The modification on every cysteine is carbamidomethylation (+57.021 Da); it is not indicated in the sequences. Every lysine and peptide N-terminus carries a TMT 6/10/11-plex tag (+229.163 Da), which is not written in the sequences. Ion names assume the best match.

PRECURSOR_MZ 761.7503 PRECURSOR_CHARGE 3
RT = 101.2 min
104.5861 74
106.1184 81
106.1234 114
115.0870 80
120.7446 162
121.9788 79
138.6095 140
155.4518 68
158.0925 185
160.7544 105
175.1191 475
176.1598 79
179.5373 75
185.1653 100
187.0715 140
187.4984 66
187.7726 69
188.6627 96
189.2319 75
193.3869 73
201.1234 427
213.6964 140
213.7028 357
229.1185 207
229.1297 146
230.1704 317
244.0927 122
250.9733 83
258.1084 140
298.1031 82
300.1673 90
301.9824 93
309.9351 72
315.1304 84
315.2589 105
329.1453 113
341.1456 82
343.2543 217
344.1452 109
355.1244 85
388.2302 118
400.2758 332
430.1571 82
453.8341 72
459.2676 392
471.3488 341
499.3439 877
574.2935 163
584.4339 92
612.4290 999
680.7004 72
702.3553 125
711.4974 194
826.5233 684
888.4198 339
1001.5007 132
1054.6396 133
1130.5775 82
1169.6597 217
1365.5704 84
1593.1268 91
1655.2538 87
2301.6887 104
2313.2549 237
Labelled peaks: b4 at 612.4290, b3 at 499.3439, b6 at 826.5233, y1 at 175.1191, int. DI-28 at 201.1234, y5 at 459.2676, a3 at 471.3488, y9 at 888.4198, b2 at 400.2758, whole tag at 230.1704, b1 at 343.2543, b9 at 1169.6597, int. DI at 229.1185, b5 at 711.4974, y1-17 at 158.0925, y6 at 574.2935, y2-17 at 229.1297, int. EQ at 258.1084, int. GE at 187.0715, b8 at 1054.6396, y10 at 1001.5007, y7 at 702.3553, int. QD at 244.0927, y4 at 388.2302, int. DAAA at 329.1453, int. DID at 344.1452, a1 at 315.2589, a4 at 584.4339, y3-17 at 300.1673, int. GEQ at 315.1304, int. GEQD at 430.1571
Candidate peptides: {"LGVLVDIDDILGEQDAAAAR": "very high"}
Modifications: only the fixed ones | Formula: C96[13C]4H168N25[15N]O34 | Precursor mass error: -1.3 ppm | Share of listed intensity explained: 71% | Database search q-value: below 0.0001 | Organism: Drosophila melanogaster | Observed mass: 2282.229 Da

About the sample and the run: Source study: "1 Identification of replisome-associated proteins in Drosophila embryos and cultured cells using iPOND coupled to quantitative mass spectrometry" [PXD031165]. The sample was obtained from Drosophila melanogaster. Conditions of this sample: material: whole embryos; time: 3-5 h after egg laying (post-MZT); extract: iPOND streptavidin pull-down of EdU-labelled nascent chromatin; multiplexed conditions: EdU pulse and thymidine chase replicates. Proteins were digested with trypsin. Fragmented by HCD.